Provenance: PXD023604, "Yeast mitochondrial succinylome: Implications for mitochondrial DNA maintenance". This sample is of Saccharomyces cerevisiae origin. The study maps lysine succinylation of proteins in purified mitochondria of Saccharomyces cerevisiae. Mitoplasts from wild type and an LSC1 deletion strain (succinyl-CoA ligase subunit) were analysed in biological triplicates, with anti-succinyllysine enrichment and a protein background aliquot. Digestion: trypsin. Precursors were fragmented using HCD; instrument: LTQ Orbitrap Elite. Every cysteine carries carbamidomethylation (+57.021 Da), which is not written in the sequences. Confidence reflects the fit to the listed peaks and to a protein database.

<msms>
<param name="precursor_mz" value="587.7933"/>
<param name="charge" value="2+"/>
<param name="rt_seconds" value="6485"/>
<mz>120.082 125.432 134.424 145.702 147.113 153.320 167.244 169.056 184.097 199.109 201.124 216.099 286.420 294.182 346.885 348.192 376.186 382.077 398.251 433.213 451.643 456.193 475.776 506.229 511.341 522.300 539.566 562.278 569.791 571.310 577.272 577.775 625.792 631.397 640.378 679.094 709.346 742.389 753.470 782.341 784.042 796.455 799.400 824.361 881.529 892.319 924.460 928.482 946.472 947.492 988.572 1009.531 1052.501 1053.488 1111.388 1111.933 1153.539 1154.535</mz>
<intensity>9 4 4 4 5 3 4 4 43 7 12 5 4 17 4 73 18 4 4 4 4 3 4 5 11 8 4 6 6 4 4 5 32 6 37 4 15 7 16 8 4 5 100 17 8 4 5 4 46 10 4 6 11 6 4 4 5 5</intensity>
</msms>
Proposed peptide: K(succ)FGGYEVFK (0.90)
Modifications: succinylation on K1
Formula: C57H79N11O16
Calculated monoisotopic mass: 1173.5706 Da
Cleavages seen: 7 of 8
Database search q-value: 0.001
From protein: Mitochondrial phosphate carrier protein (MIR1, P23641)
Residues: 90-98
Taxon: Saccharomyces cerevisiae
Cleavage: one end was not made by the enzyme
Peak identities: 799.400 -> y7; 348.192 -> a2; 946.472 -> y8; 376.186 -> b2; 294.182 -> y2; 201.124 -> a1; 120.082 -> imm F; 782.341 -> b6; 522.300 -> y4; 742.389 -> y6; 147.113 -> y1; 506.229 -> b8-NH3²⁺; 433.213 -> b3